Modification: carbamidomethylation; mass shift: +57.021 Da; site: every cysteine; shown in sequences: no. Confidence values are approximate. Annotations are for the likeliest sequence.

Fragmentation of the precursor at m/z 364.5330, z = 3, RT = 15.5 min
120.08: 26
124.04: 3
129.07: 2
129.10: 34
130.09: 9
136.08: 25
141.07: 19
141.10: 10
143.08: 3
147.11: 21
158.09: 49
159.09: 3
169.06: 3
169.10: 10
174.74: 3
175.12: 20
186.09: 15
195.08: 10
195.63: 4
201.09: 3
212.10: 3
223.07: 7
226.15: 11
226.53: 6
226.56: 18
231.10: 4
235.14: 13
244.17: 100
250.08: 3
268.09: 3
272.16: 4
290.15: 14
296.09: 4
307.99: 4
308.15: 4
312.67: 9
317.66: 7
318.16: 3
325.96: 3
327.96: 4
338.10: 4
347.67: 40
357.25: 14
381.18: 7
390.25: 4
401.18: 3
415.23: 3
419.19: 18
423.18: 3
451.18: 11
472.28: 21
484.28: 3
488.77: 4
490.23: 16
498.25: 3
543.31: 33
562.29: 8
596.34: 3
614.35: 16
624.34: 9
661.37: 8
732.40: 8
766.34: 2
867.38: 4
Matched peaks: 158.09 y1-17 | 136.08 imm Y | 175.12 y1 | 235.14 a2 | 661.37 y6 | 562.29 y5 | 732.40 y7 | 390.25 y3 | 195.63 y3^2 | 415.23 y8^2
Matches: {"YVPAVGDSKR": "99%"}
Modified residues: none | Elemental formula: C48H78N14O15 | Calculated mass: 1090.5771 Da | Precursor error: +0.1 ppm | Cleavages seen: 6 of 9 | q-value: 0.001 | Order taken from the database: Y1-V2, G6-D7, S8-K9
Another precursor seems to contribute: NAADLPK (2+), giving 147.11 y1 | 186.09 b2 | 244.17 y2 | 357.25 y3 | 472.28 y4 | 543.31 y5 | 614.35 y6

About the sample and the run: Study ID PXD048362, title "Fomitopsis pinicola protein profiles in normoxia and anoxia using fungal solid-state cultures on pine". This one is from Fomitopsis pinicola. Proteins were digested with trypsin. Spectrometer: Orbitrap Exploris 480.